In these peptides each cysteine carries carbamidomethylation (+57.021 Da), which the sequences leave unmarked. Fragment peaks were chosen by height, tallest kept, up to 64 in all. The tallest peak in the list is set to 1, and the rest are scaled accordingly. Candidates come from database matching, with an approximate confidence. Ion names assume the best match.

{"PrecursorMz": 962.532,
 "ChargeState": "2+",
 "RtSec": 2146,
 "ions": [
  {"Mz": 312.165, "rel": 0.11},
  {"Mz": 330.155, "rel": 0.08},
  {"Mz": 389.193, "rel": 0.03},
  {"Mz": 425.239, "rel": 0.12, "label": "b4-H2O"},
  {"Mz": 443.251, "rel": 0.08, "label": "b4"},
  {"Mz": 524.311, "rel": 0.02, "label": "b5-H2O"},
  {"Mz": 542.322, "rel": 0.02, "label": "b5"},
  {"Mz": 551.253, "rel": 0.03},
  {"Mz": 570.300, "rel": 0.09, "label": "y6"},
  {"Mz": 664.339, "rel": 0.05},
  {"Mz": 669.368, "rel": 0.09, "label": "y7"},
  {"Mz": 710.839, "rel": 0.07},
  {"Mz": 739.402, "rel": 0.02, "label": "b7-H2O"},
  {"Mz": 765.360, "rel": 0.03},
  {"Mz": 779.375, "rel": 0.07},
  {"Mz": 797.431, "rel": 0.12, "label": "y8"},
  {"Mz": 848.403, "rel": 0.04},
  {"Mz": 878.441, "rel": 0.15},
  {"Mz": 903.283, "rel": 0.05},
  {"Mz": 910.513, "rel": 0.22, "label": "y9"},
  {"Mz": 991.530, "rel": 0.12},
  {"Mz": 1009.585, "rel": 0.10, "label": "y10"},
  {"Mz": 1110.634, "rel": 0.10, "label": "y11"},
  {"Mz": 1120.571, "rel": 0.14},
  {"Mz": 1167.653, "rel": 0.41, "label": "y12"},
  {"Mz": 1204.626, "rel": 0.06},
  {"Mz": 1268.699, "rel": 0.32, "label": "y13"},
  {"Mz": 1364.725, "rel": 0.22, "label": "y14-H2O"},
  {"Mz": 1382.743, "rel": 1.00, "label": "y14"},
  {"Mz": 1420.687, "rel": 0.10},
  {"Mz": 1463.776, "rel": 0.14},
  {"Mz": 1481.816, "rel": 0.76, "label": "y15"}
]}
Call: EVTIVNTGTVLQVGD(-18.01)GIAR
Confidence in the match: 80%
Next best: something unlisted (prob. 20%)
Precursor neutral mass: 1923.049 Da

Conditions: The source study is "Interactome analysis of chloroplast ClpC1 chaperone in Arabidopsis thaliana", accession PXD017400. Species sampled: Arabidopsis thaliana. Conditions of this sample: material: rosette leaf, StrepTactin affinity eluate. Protease: trypsin. Acquisition was done on Q Exactive.